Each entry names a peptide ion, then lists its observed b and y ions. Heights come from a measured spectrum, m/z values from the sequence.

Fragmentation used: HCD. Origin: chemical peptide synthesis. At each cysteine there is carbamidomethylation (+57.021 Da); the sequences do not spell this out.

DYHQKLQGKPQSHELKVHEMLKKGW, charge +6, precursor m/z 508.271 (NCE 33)
mz = 205.097 y = 41 assignment = y1+
mz = 259.658 y = 4 assignment = y4++
mz = 262.119 y = 33 assignment = y2+
mz = 279.098 y = 13 assignment = b2+
mz = 316.200 y = 11 assignment = y5++
mz = 336.659 y = 4 assignment = b5++
mz = 343.516 y = 7 assignment = y8+++
mz = 376.539 y = 11 assignment = y9+++
mz = 381.720 y = 33 assignment = y6++
mz = 390.214 y = 65 assignment = y3+
mz = 393.201 y = 15 assignment = b6++
mz = 416.156 y = 54 assignment = b3+
mz = 419.238 y = 9 assignment = y10+++
mz = 446.241 y = 28 assignment = y7++
mz = 456.932 y = 46 assignment = y11+++
mz = 485.741 y = 4 assignment = b8++
mz = 499.946 y = 9 assignment = y12+++
mz = 514.771 y = 100 assignment = y8++
mz = 516.595 y = 48 assignment = b13+++
mz = 518.309 y = 54 assignment = y4+
mz = 544.215 y = 20 assignment = b4+
mz = 545.633 y = 20 assignment = y13+++
mz = 549.788 y = 17 assignment = b9++
mz = 559.609 y = 61 assignment = b14+++
mz = 564.305 y = 63 assignment = y9++
mz = 574.643 y = 20 assignment = y14+++
mz = 597.304 y = 7 assignment = b15+++
mz = 617.330 y = 4 assignment = y15+++
mz = 628.353 y = 41 assignment = y10++
mz = 631.393 y = 35 assignment = y5+
mz = 649.680 y = 41 assignment = y16+++
mz = 672.310 y = 11 assignment = b5+
mz = 684.895 y = 13 assignment = y11++
mz = 692.379 y = 9 assignment = y17+++
mz = 711.386 y = 9 assignment = y18+++
mz = 749.416 y = 17 assignment = y12++
mz = 762.433 y = 15 assignment = y6+
mz = 774.389 y = 4 assignment = b13++
mz = 861.461 y = 7 assignment = y14++
mz = 891.476 y = 13 assignment = y7+
mz = 974.017 y = 4 assignment = y16++
mz = 1028.535 y = 4 assignment = y8+

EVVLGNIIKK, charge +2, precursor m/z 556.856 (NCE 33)
mz = 147.113 y = 11 assignment = y1+
mz = 229.118 y = 70 assignment = b2+
mz = 275.208 y = 25 assignment = y2+
mz = 328.187 y = 24 assignment = b3+
mz = 336.724 y = 2 assignment = y6++
mz = 388.292 y = 16 assignment = y3+
mz = 393.266 y = 18 assignment = y7++
mz = 441.271 y = 1 assignment = b4+
mz = 442.800 y = 23 assignment = y8++
mz = 492.334 y = 5 assignment = y9++
mz = 501.376 y = 6 assignment = y4+
mz = 612.335 y = 2 assignment = b6+
mz = 615.419 y = 8 assignment = y5+
mz = 672.440 y = 100 assignment = y6+
mz = 725.419 y = 2 assignment = b7+
mz = 785.524 y = 84 assignment = y7+
mz = 884.593 y = 65 assignment = y8+
mz = 983.661 y = 1 assignment = y9+

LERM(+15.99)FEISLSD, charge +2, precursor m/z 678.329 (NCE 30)
mz = 134.045 y = 13 assignment = y1+
mz = 221.077 y = 100 assignment = y2+
mz = 243.134 y = 4 assignment = b2+
mz = 334.161 y = 9 assignment = y3+
mz = 399.235 y = 2 assignment = b3+
mz = 411.694 y = 18 assignment = b6++
mz = 421.193 y = 4 assignment = y4+
mz = 468.236 y = 12 assignment = b7++
mz = 511.752 y = 20 assignment = b8++
mz = 534.277 y = 3 assignment = y5+
mz = 546.270 y = 4 assignment = b4+
mz = 568.294 y = 5 assignment = b9++
mz = 611.810 y = 7 assignment = b10++
mz = 693.339 y = 7 assignment = b5+
mz = 822.381 y = 47 assignment = b6+
mz = 935.466 y = 39 assignment = b7+
mz = 1022.498 y = 57 assignment = b8+
mz = 1113.525 y = 2 assignment = y9+
mz = 1135.582 y = 27 assignment = b9+